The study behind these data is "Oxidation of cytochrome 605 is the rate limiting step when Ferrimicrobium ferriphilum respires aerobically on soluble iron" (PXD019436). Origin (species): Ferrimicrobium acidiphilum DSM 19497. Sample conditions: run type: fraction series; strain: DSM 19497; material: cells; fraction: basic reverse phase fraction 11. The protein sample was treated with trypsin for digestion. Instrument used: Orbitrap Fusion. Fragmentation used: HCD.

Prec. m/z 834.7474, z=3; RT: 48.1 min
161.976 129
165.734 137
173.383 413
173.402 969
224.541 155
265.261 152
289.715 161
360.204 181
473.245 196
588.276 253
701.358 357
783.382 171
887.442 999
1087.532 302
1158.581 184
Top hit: AGDVFAEVDAGAQLATVWIDNPSR (0.90)
Mods: none
Monoisotopic mass: 2501.2187 Da
Error: +0.7 ppm
Bond coverage: 6 of 23
Measured neutral mass: 2501.220 Da
Ions assigned: 473.25 [y4], 588.28 [y5], 701.36 [y6], 887.44 [y7], 1087.53 [y9], 1158.58 [y10]